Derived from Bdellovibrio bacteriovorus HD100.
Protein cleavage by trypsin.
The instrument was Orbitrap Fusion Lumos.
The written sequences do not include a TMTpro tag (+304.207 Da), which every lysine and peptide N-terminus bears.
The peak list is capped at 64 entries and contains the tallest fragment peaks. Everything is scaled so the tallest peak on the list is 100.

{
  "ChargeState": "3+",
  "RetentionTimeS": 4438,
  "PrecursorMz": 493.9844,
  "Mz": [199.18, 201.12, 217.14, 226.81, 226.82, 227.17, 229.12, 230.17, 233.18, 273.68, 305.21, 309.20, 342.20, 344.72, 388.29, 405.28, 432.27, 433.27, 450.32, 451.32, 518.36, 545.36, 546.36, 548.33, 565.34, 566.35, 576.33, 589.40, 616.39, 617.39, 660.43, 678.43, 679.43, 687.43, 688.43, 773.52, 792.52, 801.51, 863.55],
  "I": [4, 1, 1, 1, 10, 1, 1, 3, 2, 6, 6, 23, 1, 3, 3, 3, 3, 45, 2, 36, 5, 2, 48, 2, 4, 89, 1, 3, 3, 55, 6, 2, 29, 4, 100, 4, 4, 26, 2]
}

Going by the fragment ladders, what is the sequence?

For the precursor at m/z 493.9844 in charge state 3+, the neutral mass is 1478.931 Da.

y series, reading in from the C-terminus, initial value water plus a proton (19.018):
y1 451.32: +432.30 = K(+304.21)
y2 566.35: +115.03 = D
y3 679.43: +113.08 = L/I
y4 792.52: +113.09 = L/I
y5 863.55: +71.03 = A
What is left from the last y ion to MH+: 616.39 = an unresolved gap

The b ions, taken from the N-terminus, build up from a proton (1.007):
b1 433.27: +432.26 = Q with the terminal +304.21
b2 546.36: +113.09 = L/I
b3 617.39: +71.03 = A
b4 688.43: +71.04 = A
b5 801.51: +113.08 = L/I
End of the b ladder to MH+ - H2O: 660.42 = an unresolved gap

Spectrum assigned to QIAALIDK (calc. 1478.932 Da). Caveat: nothing in these steps tells L from I.

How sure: 99%
Identified fragments: 199.18 int LI-CO | 201.12 int ID-CO | 227.17 int LI | 229.12 int ID | 305.21 cleaved tag | 342.20 int LID | 405.28 a1 | 433.27 b1 | 451.32 y1 | 518.36 a2 | 546.36 b2 | 548.33 y2-H2O | 566.35 y2 | 589.40 a3 | 617.39 b3 | 660.43 a4 | 679.43 y3 | 688.43 b4 | 773.52 a5 | 792.52 y4 | 801.51 b5 | 863.55 y5